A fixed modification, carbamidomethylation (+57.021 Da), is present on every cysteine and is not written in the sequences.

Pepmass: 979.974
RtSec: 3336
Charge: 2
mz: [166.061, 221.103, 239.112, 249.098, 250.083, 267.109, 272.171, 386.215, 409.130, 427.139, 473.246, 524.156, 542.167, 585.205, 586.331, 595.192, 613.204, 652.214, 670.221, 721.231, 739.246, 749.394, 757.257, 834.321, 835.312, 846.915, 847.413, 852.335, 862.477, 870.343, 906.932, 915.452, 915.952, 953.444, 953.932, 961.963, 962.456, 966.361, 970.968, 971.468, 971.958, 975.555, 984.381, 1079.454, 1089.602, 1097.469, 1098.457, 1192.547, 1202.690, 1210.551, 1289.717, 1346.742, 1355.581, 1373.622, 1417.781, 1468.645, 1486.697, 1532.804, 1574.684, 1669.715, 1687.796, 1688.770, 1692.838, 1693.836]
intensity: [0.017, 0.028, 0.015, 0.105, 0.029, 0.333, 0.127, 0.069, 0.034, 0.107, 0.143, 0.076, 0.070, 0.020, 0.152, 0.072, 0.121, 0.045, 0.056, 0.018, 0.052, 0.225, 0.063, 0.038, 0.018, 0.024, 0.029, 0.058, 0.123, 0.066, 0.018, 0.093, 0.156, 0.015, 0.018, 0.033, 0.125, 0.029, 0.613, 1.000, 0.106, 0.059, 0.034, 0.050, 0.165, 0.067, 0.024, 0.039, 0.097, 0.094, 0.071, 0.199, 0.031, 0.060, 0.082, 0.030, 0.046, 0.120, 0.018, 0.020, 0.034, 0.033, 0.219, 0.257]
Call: EHCDAGSINLLYLSNPR, 0.99
Explained intensity: 90%
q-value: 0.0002
Organism: Schizosaccharomyces pombe
Neutral mass: 1957.933 Da
Stretches of unproven order: P16-R17
Peak identities:
- a2, 239.112
- b2-H2O, 249.098
- b2, 267.109
- y2, 272.171
- y3, 386.215
- b3-H2O, 409.130
- b3, 427.139
- y4, 473.246
- b4-H2O, 524.156
- b4, 542.167
- a5, 585.205
- y5, 586.331
- b5-H2O, 595.192
- b5, 613.204
- b6-H2O, 652.214
- b6, 670.221
- b7-H2O, 739.246
- y6, 749.394
- b7, 757.257
- y15²⁺, 846.915
- y15²⁺ 13C, 847.413
- b8-H2O, 852.335
- y7, 862.477
- b8, 870.343
- y16-NH3²⁺, 906.932
- y16²⁺, 915.452
- y16²⁺ 13C, 915.952
- p-H2O²⁺, 970.968
- p-NH3²⁺, 971.468
- y8, 975.555
- b9, 984.381
- b10-H2O, 1079.454
- y9, 1089.602
- b10, 1097.469
- b11-H2O, 1192.547
- y10, 1202.690
- b11, 1210.551
- y11, 1289.717
- y12, 1346.742
- b12, 1373.622
- y13, 1417.781
- b13, 1486.697
- y14, 1532.804
- y15, 1692.838
- y15 13C, 1693.836

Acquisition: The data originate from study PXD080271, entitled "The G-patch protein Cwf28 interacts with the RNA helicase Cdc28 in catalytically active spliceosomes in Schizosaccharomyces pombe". This one is from Schizosaccharomyces pombe. Experimental condition: strain: h- cwf28-TAP::KanMX4; genotype: Cwf28 C-terminally TAP-tagged; material: tandem affinity purification eluate from cells; treatment: bait: Cwf28-TAP; medium: YE + 5S, 32 °C; extract: tandem affinity purification, tryptic digest. The proteins were cleaved with trypsin. The measurements used LTQ Orbitrap Elite as the mass spectrometer and HCD for fragmentation.